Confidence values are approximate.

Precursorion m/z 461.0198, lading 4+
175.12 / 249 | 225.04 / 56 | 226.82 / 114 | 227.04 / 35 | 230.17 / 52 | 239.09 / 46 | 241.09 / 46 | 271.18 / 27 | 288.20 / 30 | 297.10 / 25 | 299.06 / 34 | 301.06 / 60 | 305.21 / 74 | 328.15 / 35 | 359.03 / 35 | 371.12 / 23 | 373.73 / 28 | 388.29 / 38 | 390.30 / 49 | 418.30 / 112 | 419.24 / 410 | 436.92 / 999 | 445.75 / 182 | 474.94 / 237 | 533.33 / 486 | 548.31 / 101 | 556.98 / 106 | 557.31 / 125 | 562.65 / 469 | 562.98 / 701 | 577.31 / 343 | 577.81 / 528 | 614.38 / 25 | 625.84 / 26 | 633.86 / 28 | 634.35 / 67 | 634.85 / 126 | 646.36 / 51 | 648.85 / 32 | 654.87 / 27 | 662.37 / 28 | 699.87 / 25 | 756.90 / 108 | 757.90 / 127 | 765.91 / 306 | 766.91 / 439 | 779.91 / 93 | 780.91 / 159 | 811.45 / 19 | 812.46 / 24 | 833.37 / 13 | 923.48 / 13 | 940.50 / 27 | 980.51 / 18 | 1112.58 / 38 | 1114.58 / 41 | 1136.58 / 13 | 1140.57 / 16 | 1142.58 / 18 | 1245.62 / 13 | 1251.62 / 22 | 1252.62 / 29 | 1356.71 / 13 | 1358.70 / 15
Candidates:
#1 (+304.21)-IDGREK(+304.21)DMIR (prob. 98%)
Calculated mass: 1840.0486 Da
Mass error: +0.8 ppm
Matched intensity: 37%
Cleavages seen: 6 of 9
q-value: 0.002
Precursor neutral mass: 1840.050 Da
Assigned peaks: y1 175.12; y2-NH3 271.18; y2 288.20; cleaved tag 305.21; b4^2+ 373.73; a1 390.30; b1 418.30; y3 419.24; y8^3+ 436.92; b7^3+ 474.94; b2 533.33; y6^2+ 548.31; y8-NH3^2+ 646.36; y8^2+ 654.87

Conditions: Enzymatic digestion was performed using trypsin. Mass spectrometer used: Orbitrap Fusion Lumos.